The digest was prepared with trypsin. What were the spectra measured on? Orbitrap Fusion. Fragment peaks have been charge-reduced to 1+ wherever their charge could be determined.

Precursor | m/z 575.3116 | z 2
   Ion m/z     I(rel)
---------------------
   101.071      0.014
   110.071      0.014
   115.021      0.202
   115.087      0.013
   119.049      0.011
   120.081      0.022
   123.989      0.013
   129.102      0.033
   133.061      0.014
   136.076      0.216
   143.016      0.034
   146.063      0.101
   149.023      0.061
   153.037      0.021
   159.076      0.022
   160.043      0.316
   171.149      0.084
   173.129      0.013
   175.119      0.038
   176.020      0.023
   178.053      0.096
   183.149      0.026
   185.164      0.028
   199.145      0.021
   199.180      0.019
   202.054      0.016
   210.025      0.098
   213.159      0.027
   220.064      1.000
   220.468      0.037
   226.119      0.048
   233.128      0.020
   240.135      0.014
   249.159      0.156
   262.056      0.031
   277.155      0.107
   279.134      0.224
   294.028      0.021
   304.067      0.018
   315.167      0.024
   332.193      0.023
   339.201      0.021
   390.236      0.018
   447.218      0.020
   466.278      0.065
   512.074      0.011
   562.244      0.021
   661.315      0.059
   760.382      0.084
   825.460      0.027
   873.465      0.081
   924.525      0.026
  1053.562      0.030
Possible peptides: {"YLIVVDDQGK": "99%"}
Modified residues: none
Theoretical neutral mass: 1148.6077 Da
Explained intensity: 23%
Backbone bonds with an ion: 6 of 9
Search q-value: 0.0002
Order taken from the database: Y1-L2, Q8-K10
Ions assigned: 101.07: Imm-Q, 129.10: y(1)-H2O, 136.08: Imm-Y, 249.16: a(2), 277.16: b(2), 315.17: y(3)-NH3, 332.19: y(3), 390.24: b(3), 447.22: y(4), 562.24: y(5), 661.32: y(6), 760.38: y(7), 873.47: y(8)